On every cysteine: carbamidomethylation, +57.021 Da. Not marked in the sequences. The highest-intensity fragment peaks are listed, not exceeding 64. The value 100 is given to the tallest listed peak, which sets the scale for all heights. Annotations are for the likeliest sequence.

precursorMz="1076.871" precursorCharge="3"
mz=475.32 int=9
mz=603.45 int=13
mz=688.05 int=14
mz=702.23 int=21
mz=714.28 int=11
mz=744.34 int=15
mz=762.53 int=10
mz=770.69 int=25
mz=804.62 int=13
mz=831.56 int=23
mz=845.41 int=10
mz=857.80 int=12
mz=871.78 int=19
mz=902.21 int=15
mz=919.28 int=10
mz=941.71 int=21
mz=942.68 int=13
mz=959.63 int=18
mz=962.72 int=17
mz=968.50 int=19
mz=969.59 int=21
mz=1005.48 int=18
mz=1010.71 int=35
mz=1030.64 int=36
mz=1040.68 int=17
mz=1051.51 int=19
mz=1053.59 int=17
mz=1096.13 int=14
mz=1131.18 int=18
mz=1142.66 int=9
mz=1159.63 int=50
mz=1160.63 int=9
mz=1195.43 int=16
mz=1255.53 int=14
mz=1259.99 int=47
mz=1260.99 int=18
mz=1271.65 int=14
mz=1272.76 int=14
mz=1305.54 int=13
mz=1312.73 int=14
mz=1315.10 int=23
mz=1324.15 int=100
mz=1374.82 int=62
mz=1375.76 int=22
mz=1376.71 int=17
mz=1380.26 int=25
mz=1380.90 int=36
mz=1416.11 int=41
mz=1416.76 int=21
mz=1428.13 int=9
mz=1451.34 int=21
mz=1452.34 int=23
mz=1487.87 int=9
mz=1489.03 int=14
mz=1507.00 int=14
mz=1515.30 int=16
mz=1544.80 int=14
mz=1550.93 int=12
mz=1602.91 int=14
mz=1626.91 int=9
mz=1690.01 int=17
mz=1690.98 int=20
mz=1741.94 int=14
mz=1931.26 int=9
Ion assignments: 475.32 [y4], 603.45 [y5], 831.56 [y7], 959.63 [y8], 1030.64 [y9], 1159.63 [y10], 1374.82 [y12], 688.05 [y12(2+)], 1487.87 [y13], 1602.91 [y14], 1690.01 [y15], 845.41 [y15(2+)], 902.21 [y16(2+)], 1051.51 [y19(2+)], 1195.43 [y22(2+)], 1259.99 [y23(2+)], 1380.26 [y25(2+)], 1416.11 [y26(2+)], 1451.34 [y27(2+)], 1515.30 [y28(2+)], 1010.71 [y28(3+)], 1053.59 [y29(3+)], 969.59 [b9], 1040.68 [b10], 1312.73 [b13], 770.69 [b15(2+)], 1626.91 [b16], 1741.94 [b17], 871.78 [b17(2+)], 1142.66 [y10-17], 919.28 [b18-18(2+)], 962.72 [b19-18(2+)], 1160.63 [y10 iso1], 1375.76 [y12 iso1], 1690.98 [y15 iso1]
Sequence: AQQAAIKEEASANNLSDISQEAQEVQEAKK (0.99)
Molecular formula: C133H222N40O53; Monoisotopic mass: 3227.5906 Da; Bonds covered: 22 of 29; Protein match: Uncharacterized protein (NWMN_1631, A0A0H3KH29); Position in protein: 261-290; Neutral mass: 3227.591 Da; Stretches of unproven order: I6-K7, A12-N13, S19-Q20, E24-V25, E27-K30

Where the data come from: The biological material was derived from Staphylococcus aureus subsp. aureus str. Newman. Protease used: trypsin. Fragments were measured at unit resolution, so match them within 0.5 m/z.